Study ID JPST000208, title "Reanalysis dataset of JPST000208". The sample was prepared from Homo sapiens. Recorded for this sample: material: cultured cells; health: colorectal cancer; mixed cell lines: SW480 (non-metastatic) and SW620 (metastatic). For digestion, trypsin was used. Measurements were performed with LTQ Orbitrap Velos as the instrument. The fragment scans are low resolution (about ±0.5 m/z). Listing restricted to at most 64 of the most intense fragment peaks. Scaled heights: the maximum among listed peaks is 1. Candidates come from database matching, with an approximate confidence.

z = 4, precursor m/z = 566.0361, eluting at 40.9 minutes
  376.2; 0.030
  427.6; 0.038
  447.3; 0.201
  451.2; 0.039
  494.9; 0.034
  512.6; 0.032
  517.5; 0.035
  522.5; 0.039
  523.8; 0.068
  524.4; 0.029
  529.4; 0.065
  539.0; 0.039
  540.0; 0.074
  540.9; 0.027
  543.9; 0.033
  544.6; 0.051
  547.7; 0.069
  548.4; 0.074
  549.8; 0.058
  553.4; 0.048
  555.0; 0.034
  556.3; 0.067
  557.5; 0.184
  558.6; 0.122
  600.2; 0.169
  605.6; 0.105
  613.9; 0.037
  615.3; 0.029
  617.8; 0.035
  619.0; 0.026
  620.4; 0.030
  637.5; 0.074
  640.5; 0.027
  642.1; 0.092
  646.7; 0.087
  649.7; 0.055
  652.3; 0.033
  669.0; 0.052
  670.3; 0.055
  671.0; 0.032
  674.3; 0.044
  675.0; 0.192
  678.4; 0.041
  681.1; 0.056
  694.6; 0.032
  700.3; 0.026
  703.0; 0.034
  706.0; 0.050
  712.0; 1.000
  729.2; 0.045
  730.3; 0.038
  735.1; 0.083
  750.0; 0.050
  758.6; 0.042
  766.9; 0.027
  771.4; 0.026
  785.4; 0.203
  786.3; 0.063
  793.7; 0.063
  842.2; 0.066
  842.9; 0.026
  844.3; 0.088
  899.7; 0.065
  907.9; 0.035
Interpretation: KWREEQMERLEALDANSR
Probability: 0.99
Could also be: none
Error: +5.9 ppm
Intensity explained: 39%
Backbone bonds with an ion: 5 of 17
Residues whose order the peaks leave open: W2-E4, E5-A12, L13-D14, N16-R18
Labelled peaks:
376.2 → y3
447.3 → y4
600.2 → b4
605.6 → b14+++
675.0 → y6
712.0 → y17+++
785.4 → b12-NH3++ or b12-H2O++